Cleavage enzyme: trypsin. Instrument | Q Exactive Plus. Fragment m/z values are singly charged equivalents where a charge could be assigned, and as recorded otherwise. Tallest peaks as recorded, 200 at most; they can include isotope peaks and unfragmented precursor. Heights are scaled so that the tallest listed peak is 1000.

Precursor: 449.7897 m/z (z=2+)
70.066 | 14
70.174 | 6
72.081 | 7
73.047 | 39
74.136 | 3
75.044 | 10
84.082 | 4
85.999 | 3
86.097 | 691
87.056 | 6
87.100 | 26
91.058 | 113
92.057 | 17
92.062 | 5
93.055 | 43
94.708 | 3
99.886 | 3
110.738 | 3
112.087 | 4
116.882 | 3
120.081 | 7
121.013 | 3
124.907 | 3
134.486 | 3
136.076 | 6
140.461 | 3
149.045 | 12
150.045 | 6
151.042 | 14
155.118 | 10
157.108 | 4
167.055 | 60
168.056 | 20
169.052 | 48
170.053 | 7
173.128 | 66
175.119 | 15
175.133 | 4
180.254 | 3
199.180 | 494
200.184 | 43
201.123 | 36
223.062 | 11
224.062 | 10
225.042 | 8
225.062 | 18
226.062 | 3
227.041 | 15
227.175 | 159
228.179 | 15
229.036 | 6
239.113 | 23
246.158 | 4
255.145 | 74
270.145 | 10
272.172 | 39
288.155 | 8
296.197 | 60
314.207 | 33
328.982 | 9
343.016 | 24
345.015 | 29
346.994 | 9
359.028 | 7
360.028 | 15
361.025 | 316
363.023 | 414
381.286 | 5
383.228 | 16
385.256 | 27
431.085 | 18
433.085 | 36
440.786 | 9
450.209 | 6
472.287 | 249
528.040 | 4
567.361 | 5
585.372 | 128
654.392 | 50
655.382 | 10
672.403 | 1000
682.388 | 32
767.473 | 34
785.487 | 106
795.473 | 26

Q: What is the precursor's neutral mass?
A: 897.565 Da = 2 × (m/z − 1.00728).

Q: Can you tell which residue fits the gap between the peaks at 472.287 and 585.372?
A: It works out to 113.085, which fits leucine or isoleucine (L/I) (residue mass 113.084).

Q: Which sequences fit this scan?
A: LLSISLPR
Certainty: 0.99
Competing matches: n/a

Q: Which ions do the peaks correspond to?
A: {"175.119": "y1", "272.172": "y2", "385.256": "y3", "472.287": "y4", "585.372": "y5", "672.403": "y6", "785.487": "y7", "227.175": "b2", "314.207": "b3", "157.108": "y1-H2O", "255.145": "y2-NH3", "567.361": "y5-H2O", "654.392": "y6-H2O", "655.382": "y6-NH3", "767.473": "y7-H2O", "296.197": "b3-H2O", "199.180": "a2", "440.786": "precursor-H2O++", "173.128": "internal LS-CO", "201.123": "internal LS", "270.145": "internal SIS-H2O", "288.155": "internal SIS", "70.066": "imm. P", "86.097": "imm. L/I", "112.087": "imm. R-NH3", "87.100": "imm. L/I isotope", "200.184": "a2 isotope", "228.179": "b2 isotope"}

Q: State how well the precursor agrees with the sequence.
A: Calculated m/z 449.7897 implies an error of +0.1 ppm.

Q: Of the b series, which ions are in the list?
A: b2 and b3.

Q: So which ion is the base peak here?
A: The peak at m/z 672.403 belongs to y6, i.e. the last 6 residues (SISLPR), charge 1+.

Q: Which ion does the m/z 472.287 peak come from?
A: Peak m/z 472.287 -> y4: the last 4 residues (SLPR), charge 1+.